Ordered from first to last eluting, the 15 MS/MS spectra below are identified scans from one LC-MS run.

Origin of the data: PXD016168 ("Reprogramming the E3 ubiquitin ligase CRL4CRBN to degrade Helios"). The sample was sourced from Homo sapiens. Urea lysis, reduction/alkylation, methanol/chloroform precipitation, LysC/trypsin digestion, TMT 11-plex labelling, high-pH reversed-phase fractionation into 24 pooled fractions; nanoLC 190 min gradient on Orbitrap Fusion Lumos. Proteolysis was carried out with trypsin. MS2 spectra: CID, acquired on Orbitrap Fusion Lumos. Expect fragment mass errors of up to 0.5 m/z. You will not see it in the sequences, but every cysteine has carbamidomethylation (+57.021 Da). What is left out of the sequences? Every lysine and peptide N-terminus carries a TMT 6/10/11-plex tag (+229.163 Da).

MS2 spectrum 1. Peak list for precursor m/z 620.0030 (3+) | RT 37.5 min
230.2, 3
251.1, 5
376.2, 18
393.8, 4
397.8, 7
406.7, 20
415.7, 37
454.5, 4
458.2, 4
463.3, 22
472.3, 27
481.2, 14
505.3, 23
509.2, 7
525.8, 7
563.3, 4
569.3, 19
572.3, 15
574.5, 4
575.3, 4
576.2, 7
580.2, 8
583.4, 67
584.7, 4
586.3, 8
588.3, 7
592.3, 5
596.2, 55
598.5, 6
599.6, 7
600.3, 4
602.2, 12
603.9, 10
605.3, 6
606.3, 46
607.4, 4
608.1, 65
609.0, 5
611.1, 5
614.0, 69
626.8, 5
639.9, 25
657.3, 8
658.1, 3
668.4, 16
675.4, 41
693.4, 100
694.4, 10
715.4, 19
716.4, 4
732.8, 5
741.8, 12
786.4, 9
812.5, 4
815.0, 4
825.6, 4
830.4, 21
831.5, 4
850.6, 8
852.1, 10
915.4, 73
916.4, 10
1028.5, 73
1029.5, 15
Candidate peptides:
* NLEEAELHSTEK | 0.99
Formula: C74[13C]8H134N18[15N]2O28
Monoisotopic mass: 1856.9886 Da
Peaks accounted for: 376.2 -> y1, 415.7 -> y5^2+, 458.2 -> b6^2+, 463.3 -> y6-H2O^2+, 472.3 -> y6^2+, 505.3 -> y2, 569.3 -> b3-NH3, 572.3 -> y8^2+, 583.4 -> b8^2+, 586.3 -> b3, 588.3 -> y3-H2O, 606.3 -> y3, 607.4 -> y3 13C, 614.0 -> precursor-H2O^3+, 626.8 -> b9^2+, 668.4 -> b10-H2O^2+, 675.4 -> y4-H2O, 693.4 -> y4, 694.4 -> y4 13C, 715.4 -> b4, 716.4 -> b4 13C, 732.8 -> b11-H2O^2+, 741.8 -> b11^2+, 786.4 -> b5, 812.5 -> y5-H2O, 830.4 -> y5, 831.5 -> y5 13C, 915.4 -> b6, 916.4 -> b6 13C, 1028.5 -> b7, 1029.5 -> b7 13C

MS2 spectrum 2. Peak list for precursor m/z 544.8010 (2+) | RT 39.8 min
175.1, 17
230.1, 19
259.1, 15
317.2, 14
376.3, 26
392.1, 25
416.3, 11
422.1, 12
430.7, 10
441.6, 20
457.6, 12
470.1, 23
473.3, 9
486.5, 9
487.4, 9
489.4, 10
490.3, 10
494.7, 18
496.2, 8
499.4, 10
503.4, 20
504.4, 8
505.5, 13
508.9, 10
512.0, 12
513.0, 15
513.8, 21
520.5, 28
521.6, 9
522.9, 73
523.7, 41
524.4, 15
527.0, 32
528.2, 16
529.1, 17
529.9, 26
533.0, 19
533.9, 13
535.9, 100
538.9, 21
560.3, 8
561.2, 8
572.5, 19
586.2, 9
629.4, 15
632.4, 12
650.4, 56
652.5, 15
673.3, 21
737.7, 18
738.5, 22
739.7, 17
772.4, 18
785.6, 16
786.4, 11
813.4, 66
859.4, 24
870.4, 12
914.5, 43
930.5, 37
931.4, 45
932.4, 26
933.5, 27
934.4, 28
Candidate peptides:
* SVSFYTR | 0.99
Formula: C47[13C]4H78N11[15N]O14
Monoisotopic mass: 1087.5865 Da
Peaks accounted for: 175.1 -> y1, 259.1 -> y2-NH3, 317.2 -> b1, 416.3 -> b2, 503.4 -> b3, 504.4 -> b3 13C, 535.9 -> precursor-H2O^2+, 586.2 -> y4, 632.4 -> b4-H2O, 650.4 -> b4, 673.3 -> y5, 772.4 -> y6, 813.4 -> b5, 914.5 -> b6

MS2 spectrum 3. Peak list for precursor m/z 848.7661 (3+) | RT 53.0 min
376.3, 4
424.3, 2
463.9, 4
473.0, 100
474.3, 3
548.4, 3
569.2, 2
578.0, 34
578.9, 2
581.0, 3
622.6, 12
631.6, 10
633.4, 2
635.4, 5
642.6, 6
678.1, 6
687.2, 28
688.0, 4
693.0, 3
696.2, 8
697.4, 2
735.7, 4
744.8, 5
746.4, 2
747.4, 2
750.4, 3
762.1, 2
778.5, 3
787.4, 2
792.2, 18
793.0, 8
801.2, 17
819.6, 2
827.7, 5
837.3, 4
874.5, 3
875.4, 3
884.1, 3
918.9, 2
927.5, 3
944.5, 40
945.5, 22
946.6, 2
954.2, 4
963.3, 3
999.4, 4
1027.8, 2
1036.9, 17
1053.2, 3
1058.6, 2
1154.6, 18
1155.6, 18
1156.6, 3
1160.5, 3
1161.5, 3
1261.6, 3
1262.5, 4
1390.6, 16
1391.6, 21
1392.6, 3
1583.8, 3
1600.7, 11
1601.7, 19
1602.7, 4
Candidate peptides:
* SISGTAQDGNTEPLPPDSGDK | 0.99
Formula: C101[13C]8H176N26[15N]2O41
Monoisotopic mass: 2543.2757 Da
Peaks accounted for: 376.3 -> y1, 424.3 -> y6^2+, 473.0 -> y7^2+, 474.3 -> y2-NH3, 548.4 -> y3, 578.0 -> y9^2+, 581.0 -> b10^2+, 622.6 -> b11-H2O^2+, 631.6 -> b11^2+, 635.4 -> y4, 693.0 -> y11^2+, 696.2 -> b12^2+, 746.4 -> b6, 750.4 -> y5, 778.5 -> y13^2+, 792.2 -> b14-H2O^2+, 801.2 -> b14^2+, 874.5 -> b7, 927.5 -> y7-NH3, 944.5 -> y7, 945.5 -> y7 13C, 1154.6 -> y9, 1160.5 -> b10, 1161.5 -> b10 13C, 1261.6 -> b11, 1390.6 -> b12, 1583.8 -> b14-NH3, 1600.7 -> b14

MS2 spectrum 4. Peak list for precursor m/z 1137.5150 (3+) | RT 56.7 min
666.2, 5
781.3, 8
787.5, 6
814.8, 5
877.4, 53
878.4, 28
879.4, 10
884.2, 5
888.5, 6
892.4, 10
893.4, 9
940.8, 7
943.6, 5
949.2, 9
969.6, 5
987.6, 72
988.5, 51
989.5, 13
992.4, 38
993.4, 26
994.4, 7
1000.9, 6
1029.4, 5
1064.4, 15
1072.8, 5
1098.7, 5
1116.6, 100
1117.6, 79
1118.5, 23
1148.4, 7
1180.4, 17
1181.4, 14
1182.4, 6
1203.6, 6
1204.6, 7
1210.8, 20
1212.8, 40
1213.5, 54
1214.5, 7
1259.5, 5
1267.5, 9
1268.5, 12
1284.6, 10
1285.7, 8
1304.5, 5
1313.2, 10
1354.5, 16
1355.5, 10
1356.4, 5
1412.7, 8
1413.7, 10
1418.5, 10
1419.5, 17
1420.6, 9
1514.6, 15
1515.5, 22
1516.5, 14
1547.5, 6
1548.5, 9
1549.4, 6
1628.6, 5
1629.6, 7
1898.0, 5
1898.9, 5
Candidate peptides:
* LTSQQTVEPAQNQEICSSGMDPNSDDSSR | 0.99
Formula: C132[13C]4H221N40[15N]O57S2
Monoisotopic mass: 3409.5201 Da
Peaks accounted for: 666.2 -> y6, 787.5 -> b5, 877.4 -> y8, 878.4 -> y8 13C, 888.5 -> b6, 892.4 -> b14^2+, 949.2 -> b15^2+, 969.6 -> b7-H2O, 987.6 -> b7, 988.5 -> b7 13C, 992.4 -> y9, 993.4 -> y9 13C, 1072.8 -> b17^2+, 1098.7 -> b8-H2O, 1116.6 -> b8, 1117.6 -> b8 13C, 1180.4 -> y11, 1181.4 -> y11 13C, 1203.6 -> y22-H2O^2+, 1212.8 -> y22^2+, 1213.5 -> b9, 1214.5 -> b9 13C, 1267.5 -> y12 or b21^2+, 1284.6 -> b10, 1285.7 -> b10 13C, 1354.5 -> y13, 1355.5 -> y13 13C, 1412.7 -> b11, 1514.6 -> y14

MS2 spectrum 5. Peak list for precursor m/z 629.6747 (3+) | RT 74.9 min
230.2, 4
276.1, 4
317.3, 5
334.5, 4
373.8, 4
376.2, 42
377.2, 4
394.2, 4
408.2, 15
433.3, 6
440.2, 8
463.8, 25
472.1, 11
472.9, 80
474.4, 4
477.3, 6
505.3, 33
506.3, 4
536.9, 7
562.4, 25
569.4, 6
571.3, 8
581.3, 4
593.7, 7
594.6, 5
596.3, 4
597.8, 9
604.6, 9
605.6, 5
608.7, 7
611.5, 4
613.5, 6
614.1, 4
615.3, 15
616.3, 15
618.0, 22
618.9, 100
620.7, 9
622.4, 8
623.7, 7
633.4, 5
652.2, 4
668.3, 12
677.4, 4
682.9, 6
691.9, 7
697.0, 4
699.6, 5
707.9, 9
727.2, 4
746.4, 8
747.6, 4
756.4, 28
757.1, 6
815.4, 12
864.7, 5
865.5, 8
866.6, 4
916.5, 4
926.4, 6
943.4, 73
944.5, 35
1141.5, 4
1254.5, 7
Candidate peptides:
* M[Oxidation]QYFQPTIQEK | 0.99
Formula: C80[13C]8H137N17[15N]2O24S
Monoisotopic mass: 1886.0014 Da
Peaks accounted for: 317.3 -> y3^2+, 373.8 -> y4^2+, 376.2 -> y1, 408.2 -> b4^2+, 463.8 -> y6-H2O^2+ or b5-NH3^2+, 472.1 -> b5^2+, 472.9 -> y6^2+, 477.3 -> a2, 505.3 -> y2 or b2, 536.9 -> y7^2+, 562.4 -> b7-H2O^2+, 571.3 -> b7^2+, 615.3 -> y3-H2O, 618.9 -> b8-H2O^2+, 633.4 -> y3, 668.3 -> b3, 746.4 -> y4, 756.4 -> b10^2+ or y10^2+, 815.4 -> b4, 943.4 -> b5, 1141.5 -> b7, 1254.5 -> b8

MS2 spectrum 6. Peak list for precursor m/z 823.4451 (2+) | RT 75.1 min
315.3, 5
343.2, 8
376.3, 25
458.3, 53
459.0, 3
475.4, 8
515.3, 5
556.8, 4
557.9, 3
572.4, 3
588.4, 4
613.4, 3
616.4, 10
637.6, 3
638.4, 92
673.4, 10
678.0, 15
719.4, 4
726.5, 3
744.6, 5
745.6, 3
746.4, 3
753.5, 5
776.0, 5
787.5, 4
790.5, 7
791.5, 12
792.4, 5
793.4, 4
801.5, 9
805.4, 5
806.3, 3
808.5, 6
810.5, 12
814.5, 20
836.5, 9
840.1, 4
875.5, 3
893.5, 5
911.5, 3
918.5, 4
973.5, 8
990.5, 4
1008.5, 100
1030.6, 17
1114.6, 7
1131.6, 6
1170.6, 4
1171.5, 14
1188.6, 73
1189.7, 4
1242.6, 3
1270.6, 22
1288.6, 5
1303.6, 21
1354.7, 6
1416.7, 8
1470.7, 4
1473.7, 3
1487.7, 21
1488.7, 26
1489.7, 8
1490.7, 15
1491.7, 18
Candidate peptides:
* LDGTGYGDYVK | 0.99
Formula: C69[13C]8H118N14[15N]2O23
Monoisotopic mass: 1644.8765 Da
Peaks accounted for: 315.3 -> a1, 343.2 -> b1, 376.3 -> y1, 458.3 -> b2, 475.4 -> y2, 515.3 -> b3, 588.4 -> a4, 616.4 -> b4, 638.4 -> y3, 673.4 -> b5, 753.5 -> y4, 808.5 -> a6, 810.5 -> y5, 814.5 -> precursor-H2O^2+, 836.5 -> b6, 875.5 -> b7-H2O, 893.5 -> b7, 973.5 -> y6, 990.5 -> b8-H2O, 1008.5 -> b8, 1030.6 -> y7, 1114.6 -> y8-NH3, 1131.6 -> y8, 1170.6 -> y9-H2O, 1171.5 -> b9, 1188.6 -> y9, 1189.7 -> y9 13C, 1270.6 -> b10, 1303.6 -> y10

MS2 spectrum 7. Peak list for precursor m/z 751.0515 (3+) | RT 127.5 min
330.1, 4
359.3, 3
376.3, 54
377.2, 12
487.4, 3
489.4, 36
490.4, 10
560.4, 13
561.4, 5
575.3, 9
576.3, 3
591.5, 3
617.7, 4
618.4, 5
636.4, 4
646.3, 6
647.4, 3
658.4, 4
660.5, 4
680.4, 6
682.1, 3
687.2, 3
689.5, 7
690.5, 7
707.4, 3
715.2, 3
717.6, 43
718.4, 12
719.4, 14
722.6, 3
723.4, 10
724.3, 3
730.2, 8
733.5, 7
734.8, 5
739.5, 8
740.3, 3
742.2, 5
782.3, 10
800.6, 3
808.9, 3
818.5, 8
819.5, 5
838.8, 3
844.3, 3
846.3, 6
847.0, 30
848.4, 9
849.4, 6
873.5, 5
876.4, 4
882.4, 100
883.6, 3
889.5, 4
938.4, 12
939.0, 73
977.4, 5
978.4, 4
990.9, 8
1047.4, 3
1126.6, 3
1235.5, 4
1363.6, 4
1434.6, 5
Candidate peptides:
* DMVAAMEQEQAEEALK | 0.99
Formula: C89[13C]8H161N21[15N]2O33S2
Monoisotopic mass: 2250.1278 Da
Peaks accounted for: 376.3 -> y1, 377.2 -> y1 13C, 489.4 -> y2, 490.4 -> y2 13C, 560.4 -> y3, 561.4 -> y3 13C, 575.3 -> b3, 576.3 -> b3 13C, 646.3 -> b4, 689.5 -> y4, 717.6 -> b11^2+, 782.3 -> b12^2+, 800.6 -> y5-H2O, 818.5 -> y5, 819.5 -> y5 13C, 848.4 -> b6, 849.4 -> b6 13C, 889.5 -> y6, 938.4 -> b15^2+, 977.4 -> b7, 978.4 -> b7 13C

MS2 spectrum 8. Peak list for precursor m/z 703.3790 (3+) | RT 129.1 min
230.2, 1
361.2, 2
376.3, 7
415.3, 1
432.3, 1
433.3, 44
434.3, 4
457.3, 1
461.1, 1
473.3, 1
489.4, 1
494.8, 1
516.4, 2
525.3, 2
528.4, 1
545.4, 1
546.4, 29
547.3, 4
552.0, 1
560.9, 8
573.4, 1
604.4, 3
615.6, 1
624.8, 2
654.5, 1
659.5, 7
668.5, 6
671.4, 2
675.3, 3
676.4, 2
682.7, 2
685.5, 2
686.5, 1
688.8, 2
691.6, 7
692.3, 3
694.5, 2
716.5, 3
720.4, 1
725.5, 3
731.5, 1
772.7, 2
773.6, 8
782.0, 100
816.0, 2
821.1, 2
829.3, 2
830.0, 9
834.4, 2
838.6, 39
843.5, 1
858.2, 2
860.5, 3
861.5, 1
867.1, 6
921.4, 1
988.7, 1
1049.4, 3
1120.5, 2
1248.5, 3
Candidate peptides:
* MPDFNSQAQSNLLGK | 0.99
Formula: C86[13C]8H152N22[15N]2O28S
Monoisotopic mass: 2107.1138 Da
Peaks accounted for: 361.2 -> b1, 376.3 -> y1, 433.3 -> y2, 434.3 -> y2 13C, 516.4 -> b7-H2O^2+, 525.3 -> b7^2+, 546.4 -> y3, 547.3 -> y3 13C, 560.9 -> b8^2+, 624.8 -> b9^2+, 659.5 -> y4, 668.5 -> b10^2+, 716.5 -> b11-H2O^2+, 725.5 -> b11^2+, 773.6 -> y5, 782.0 -> b12^2+, 834.4 -> b5, 838.6 -> b13^2+, 860.5 -> y6, 861.5 -> y6 13C, 867.1 -> b14^2+, 1049.4 -> b7, 1120.5 -> b8, 1248.5 -> b9

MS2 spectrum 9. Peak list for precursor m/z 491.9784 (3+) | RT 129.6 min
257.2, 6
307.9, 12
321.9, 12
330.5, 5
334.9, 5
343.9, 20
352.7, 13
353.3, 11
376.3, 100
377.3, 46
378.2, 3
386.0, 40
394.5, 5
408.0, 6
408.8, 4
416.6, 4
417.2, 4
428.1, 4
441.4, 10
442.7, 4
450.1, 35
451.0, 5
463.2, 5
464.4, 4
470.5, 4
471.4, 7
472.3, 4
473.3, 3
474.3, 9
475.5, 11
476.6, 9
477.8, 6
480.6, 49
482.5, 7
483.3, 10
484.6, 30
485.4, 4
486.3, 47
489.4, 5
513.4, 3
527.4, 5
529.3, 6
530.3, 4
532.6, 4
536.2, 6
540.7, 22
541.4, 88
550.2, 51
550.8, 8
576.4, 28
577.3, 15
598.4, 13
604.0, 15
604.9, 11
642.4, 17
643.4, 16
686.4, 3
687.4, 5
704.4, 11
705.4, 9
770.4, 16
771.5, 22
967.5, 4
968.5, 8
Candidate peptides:
* LWLQQSIK | 0.99
Formula: C64[13C]8H118N14[15N]2O16
Monoisotopic mass: 1472.9121 Da
Peaks accounted for: 321.9 -> b3^2+, 343.9 -> y4-H2O^2+, 352.7 -> y4^2+, 376.3 -> y1, 386.0 -> b4^2+, 450.1 -> b5^2+, 471.4 -> y2-H2O, 484.6 -> b6-H2O^2+, 486.3 -> precursor-H2O^3+, 489.4 -> y2, 529.3 -> b2, 540.7 -> b7-H2O^2+, 550.2 -> b7^2+, 576.4 -> y3, 642.4 -> b3, 704.4 -> y4, 770.4 -> b4, 967.5 -> b6-H2O

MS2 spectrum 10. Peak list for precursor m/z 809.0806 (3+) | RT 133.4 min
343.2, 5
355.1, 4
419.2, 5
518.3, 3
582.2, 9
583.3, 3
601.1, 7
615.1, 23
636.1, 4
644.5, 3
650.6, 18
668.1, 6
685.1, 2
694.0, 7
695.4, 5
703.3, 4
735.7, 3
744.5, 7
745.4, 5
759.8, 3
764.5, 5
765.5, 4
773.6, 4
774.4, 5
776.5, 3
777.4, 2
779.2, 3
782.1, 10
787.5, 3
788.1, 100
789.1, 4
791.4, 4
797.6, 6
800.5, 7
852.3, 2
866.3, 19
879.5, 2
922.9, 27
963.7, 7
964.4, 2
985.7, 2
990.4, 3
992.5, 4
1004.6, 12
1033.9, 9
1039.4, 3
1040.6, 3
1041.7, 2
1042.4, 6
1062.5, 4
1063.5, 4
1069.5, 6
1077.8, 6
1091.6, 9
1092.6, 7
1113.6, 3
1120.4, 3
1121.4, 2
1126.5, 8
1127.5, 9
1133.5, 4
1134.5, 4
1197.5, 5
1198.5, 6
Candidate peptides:
* LSTLTSCVHASCALLYPM[Oxidation]R | 0.99
Formula: C101[13C]4H174N27[15N]O31S3
Monoisotopic mass: 2424.2166 Da
Peaks accounted for: 343.2 -> b1, 419.2 -> y3, 582.2 -> y4, 583.3 -> y4 13C, 615.1 -> b9^2+, 644.5 -> b4, 650.6 -> b10^2+, 695.4 -> y5, 788.1 -> y13-H2O^2+, 797.6 -> y13^2+, 866.3 -> b14^2+, 879.5 -> y7, 922.9 -> b15^2+, 992.5 -> b7, 1039.4 -> y8, 1091.6 -> b8, 1092.6 -> b8 13C, 1126.5 -> y9, 1197.5 -> y10

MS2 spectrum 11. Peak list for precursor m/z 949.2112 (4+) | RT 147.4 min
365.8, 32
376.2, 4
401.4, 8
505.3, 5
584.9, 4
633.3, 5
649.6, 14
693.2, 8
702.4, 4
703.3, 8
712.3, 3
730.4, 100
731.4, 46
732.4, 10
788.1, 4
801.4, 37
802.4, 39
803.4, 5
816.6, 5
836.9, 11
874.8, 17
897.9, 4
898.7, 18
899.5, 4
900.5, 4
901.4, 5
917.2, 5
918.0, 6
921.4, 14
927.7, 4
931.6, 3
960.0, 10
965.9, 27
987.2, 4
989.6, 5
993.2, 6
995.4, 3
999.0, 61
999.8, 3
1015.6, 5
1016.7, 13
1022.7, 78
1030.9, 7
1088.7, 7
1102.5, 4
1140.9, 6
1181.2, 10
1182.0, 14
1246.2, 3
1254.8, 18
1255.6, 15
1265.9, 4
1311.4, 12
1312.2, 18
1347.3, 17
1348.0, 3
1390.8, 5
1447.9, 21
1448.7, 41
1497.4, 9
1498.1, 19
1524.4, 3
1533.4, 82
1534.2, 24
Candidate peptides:
* HPLFTQSQESSCDQNADWFIASDVAPQEK | 0.99
Formula: C160[13C]8H251N41[15N]2O55S
Monoisotopic mass: 3792.8095 Da
Peaks accounted for: 365.8 -> y4^2+, 376.2 -> y1, 401.4 -> y5^2+, 505.3 -> y2, 584.9 -> b8^2+, 633.3 -> y3, 649.6 -> b9^2+, 693.2 -> b10^2+, 712.3 -> y4-H2O, 730.4 -> y4, 731.4 -> y4 13C, 801.4 -> y5, 816.6 -> b12^2+, 900.5 -> y6, 1015.6 -> y7, 1102.5 -> y8, 1181.2 -> b18^2+, 1254.8 -> b19^2+, 1311.4 -> b20^2+, 1447.9 -> b23^2+, 1497.4 -> b24^2+

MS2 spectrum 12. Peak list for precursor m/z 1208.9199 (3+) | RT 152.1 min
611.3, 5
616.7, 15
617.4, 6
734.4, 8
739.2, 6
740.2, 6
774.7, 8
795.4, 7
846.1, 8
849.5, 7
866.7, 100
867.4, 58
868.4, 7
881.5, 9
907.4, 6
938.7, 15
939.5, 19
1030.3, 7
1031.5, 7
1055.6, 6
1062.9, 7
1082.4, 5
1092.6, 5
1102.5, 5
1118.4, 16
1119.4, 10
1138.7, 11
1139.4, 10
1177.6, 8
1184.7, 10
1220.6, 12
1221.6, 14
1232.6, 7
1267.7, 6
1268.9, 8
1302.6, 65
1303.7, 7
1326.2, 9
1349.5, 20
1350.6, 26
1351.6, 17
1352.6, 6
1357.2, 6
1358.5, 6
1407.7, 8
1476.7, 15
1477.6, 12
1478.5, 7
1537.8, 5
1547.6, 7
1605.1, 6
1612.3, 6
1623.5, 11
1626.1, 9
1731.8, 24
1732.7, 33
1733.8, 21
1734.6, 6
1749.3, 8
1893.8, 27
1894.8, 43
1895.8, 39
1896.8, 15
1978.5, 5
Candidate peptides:
* ELFDM[Oxidation]PLEEPSSSSVPSAPEEEEETVASK | 0.90
Formula: C150[13C]8H248N32[15N]2O60S
Monoisotopic mass: 3623.7330 Da
Peaks accounted for: 866.7 -> y14^2+, 881.5 -> b5, 938.7 -> b15-H2O^2+, 1138.7 -> y20^2+, 1220.6 -> b8, 1232.6 -> y9-H2O, 1267.7 -> y22^2+, 1349.5 -> b9, 1476.7 -> y11, 1477.6 -> y11 13C, 1547.6 -> y12, 1731.8 -> y14, 1893.8 -> b15

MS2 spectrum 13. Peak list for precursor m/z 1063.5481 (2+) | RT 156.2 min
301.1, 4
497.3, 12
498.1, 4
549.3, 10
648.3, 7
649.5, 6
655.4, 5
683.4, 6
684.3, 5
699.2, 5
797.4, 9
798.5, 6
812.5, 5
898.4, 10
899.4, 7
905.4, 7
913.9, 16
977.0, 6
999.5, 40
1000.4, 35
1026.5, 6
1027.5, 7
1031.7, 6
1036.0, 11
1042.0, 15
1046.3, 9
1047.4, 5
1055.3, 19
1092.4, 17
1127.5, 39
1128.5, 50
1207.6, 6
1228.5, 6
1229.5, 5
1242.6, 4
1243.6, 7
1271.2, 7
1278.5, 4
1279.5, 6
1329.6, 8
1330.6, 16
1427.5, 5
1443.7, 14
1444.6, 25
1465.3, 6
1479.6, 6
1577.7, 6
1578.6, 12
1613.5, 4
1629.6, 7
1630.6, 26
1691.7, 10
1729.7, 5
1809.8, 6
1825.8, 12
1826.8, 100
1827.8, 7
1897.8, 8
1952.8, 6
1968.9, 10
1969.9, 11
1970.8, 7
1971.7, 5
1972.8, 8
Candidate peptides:
* APVWNSDTQSYVLNFR | 0.99
Formula: C94[13C]4H145N24[15N]O28
Monoisotopic mass: 2125.0795 Da
Peaks accounted for: 301.1 -> b1, 497.3 -> b3, 498.1 -> b3 13C, 549.3 -> y4, 648.3 -> y5, 655.4 -> a4, 683.4 -> b4, 797.4 -> b5, 798.5 -> b5 13C, 898.4 -> y7, 899.4 -> y7 13C, 913.9 -> y15^2+, 999.5 -> b7, 1026.5 -> y8, 1055.3 -> precursor-NH3^2+, 1127.5 -> y9, 1228.5 -> b9, 1229.5 -> b9 13C, 1242.6 -> y10, 1329.6 -> y11, 1443.7 -> y12, 1577.7 -> b12, 1629.6 -> y13, 1825.8 -> y15

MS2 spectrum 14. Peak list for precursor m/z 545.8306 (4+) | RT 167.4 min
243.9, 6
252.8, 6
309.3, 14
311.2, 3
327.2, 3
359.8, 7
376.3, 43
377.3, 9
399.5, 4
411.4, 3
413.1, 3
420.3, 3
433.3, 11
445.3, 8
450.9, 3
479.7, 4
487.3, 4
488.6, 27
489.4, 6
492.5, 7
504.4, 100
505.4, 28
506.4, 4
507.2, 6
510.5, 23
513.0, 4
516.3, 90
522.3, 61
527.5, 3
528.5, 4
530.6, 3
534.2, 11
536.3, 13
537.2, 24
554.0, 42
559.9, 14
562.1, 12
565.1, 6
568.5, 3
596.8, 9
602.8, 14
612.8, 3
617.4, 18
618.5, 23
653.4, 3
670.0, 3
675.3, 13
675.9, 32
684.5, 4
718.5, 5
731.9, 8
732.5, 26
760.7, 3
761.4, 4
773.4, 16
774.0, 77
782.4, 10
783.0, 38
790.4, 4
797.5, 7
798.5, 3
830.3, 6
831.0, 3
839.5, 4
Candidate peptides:
* AVQHCLALLNLTLQK | 0.99
Formula: C92[13C]8H172N24[15N]2O25S
Monoisotopic mass: 2179.2917 Da
Peaks accounted for: 309.3 -> y3^2+, 376.3 -> y1, 377.3 -> y1 13C, 504.4 -> y2, 528.5 -> b3, 562.1 -> b8^2+, 617.4 -> y3, 618.5 -> b9^2+, 675.3 -> b10^2+, 718.5 -> y4, 731.9 -> b11^2+, 782.4 -> b12^2+

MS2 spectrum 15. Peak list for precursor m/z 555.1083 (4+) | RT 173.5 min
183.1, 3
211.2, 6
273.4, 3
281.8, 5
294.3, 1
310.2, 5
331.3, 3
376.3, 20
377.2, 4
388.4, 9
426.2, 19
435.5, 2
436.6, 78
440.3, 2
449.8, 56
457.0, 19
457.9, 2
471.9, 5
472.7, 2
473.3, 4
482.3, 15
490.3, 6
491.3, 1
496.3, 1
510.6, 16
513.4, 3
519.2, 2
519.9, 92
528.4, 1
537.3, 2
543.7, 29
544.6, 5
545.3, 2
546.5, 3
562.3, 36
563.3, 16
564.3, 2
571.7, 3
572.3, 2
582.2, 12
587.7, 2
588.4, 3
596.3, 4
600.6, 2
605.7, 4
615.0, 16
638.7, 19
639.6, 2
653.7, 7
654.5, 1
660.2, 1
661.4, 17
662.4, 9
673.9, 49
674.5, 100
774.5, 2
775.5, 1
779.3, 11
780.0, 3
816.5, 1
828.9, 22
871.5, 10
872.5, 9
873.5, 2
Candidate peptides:
* KPLDLHLAPLVWK | 0.99
Formula: C99[13C]12H180N21[15N]3O22
Monoisotopic mass: 2216.4018 Da
Peaks accounted for: 281.8 -> y2^2+, 331.3 -> y3^2+, 376.3 -> y1, 377.2 -> y1 13C, 426.2 -> b7^3+, 449.8 -> b8^3+, 457.0 -> b4^2+, 471.9 -> y6^2+, 482.3 -> b9^3+, 513.4 -> b5^2+, 519.9 -> b10^3+, 562.3 -> y2, 563.3 -> y2 13C, 582.2 -> b6^2+, 615.0 -> b12^3+, 638.7 -> b7^2+, 653.7 -> y9^2+, 661.4 -> y3, 662.4 -> y3 13C, 673.9 -> b8^2+, 774.5 -> y4, 775.5 -> y4 13C, 779.3 -> b10^2+ or b3-H2O, 828.9 -> b11^2+, 871.5 -> y5